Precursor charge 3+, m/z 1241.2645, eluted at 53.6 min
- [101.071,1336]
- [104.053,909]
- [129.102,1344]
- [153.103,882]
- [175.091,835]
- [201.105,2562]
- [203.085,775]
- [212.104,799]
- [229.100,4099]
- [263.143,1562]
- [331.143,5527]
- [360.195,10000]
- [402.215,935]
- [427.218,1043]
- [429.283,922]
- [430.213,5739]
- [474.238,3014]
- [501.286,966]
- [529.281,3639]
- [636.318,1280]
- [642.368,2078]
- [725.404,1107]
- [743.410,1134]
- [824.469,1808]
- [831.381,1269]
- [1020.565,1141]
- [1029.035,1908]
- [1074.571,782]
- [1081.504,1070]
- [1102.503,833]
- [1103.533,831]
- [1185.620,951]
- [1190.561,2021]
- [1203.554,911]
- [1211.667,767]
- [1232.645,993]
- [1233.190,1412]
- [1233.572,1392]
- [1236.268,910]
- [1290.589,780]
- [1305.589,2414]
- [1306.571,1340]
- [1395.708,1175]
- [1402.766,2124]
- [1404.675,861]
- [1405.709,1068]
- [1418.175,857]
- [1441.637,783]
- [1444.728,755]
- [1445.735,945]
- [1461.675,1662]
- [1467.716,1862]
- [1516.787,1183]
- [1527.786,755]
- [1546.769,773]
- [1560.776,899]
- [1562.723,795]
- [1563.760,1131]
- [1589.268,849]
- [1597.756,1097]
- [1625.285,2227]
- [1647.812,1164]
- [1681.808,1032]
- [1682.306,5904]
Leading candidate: AMQVVLTVDEVKMLEDAAESTGVDTRGSWENPMI (90%)
Elemental formula: C158H257N41O56S3
Calculated mass: 3720.7685 Da
Precursor error: +0.9 ppm
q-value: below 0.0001
Species: Akkermansia muciniphila
Peak labels: 101.071: immonium Q, 104.053: immonium M, 175.091: a2, 201.105: int. PM-CO, 203.085: b2, 212.104: int. NP, 229.100: int. PM, 263.143: y2, 331.143: b3, 360.195: y3, 402.215: a4, 430.213: b4, 474.238: y4, 501.286: a5, 529.281: b5, 642.368: b6, 725.404: b7-H2O, 743.410: b7, 824.469: b8-H2O, 1185.620: b11, 1190.561: y10, 1305.589: y11, 1404.675: y12, 1461.675: y13, 1562.723: y14, 1681.808: b31++

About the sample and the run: Source species: Akkermansia muciniphila ATCC BAA-835. Sample details: strain: MucT (ATCC BAA-835); material: cells; medium: basal medium; treatment: vehicle control; time: 21 h. Digestion was done with trypsin. MS/MS on Orbitrap Exploris 480, fragmentation by HCD.